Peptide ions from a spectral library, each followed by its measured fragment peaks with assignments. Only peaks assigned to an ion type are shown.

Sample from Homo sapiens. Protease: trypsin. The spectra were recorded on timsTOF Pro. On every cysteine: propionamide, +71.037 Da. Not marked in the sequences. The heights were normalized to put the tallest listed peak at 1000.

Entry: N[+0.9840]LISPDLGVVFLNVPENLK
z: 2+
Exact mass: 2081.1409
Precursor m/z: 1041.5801
201.127 [96] a2
429.238 [313] b4
526.288 [95] b5
600.336 [1000] y5
641.304 [81] b6
682.380 [74] y6-NH3
699.399 [105] y6
754.396 [231] b7
811.429 [184] b8
813.458 [240] y7
827.473 [120] y15^2
870.976 [224] y16^2
910.492 [228] b9
926.533 [138] y8
927.521 [105] y17^2
1073.595 [396] y9
1172.659 [305] y10
1271.730 [134] y11
1328.744 [118] y12
1329.746 [147] y12+i
1482.830 [69] b14
1653.920 [89] y15
Confidence: 0.98

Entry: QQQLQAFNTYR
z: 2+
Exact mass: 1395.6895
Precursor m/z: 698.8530
239.115 [56] b2-H2O
240.099 [114] b2-NH3
367.173 [62] b3-H2O
368.159 [535] b3-NH3
385.183 [77] b3
439.232 [110] y3
481.241 [310] b4-NH3
553.275 [217] y4
680.334 [124] b6-NH3
689.847 [1000] p-H2O^2
771.377 [745] y6
899.434 [563] y7
1012.520 [416] y8
1140.577 [327] y9
Confidence: 0.99

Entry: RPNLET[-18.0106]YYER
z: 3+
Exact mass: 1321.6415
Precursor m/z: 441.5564
287.137 [72] y2-NH3
304.160 [312] y2
340.210 [217] a3
351.174 [220] b3-NH3
368.204 [639] b3
450.199 [200] y3-NH3
453.294 [633] a4
467.226 [1000] y3
481.289 [479] b4
582.334 [139] a5
610.327 [471] b5
630.285 [306] y4
713.325 [217] y5
824.357 [193] y6-H2O
842.366 [690] y6
856.430 [155] b7
Confidence: 0.90

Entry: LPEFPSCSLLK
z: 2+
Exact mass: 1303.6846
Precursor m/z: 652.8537
227.104 [61] int(PE)
340.188 [196] b3
374.172 [219] int(PEF)
409.728 [50] y7^2
460.317 [47] y4
483.258 [102] y8^2
487.257 [120] b4
559.255 [49] int(PSCSL)
587.298 [43] y10-H2O^2
596.309 [468] y10^2
634.360 [118] y5
643.840 [32] p-H2O^2
672.337 [110] int(PSCSLL)
721.392 [115] y6
801.432 [48] y7-NH3
818.442 [1000] y7
932.413 [55] b8
947.492 [35] y8-H2O
965.510 [420] y8
1076.537 [70] y9-H2O
1094.554 [251] y9
1191.601 [106] y10
Confidence: 0.99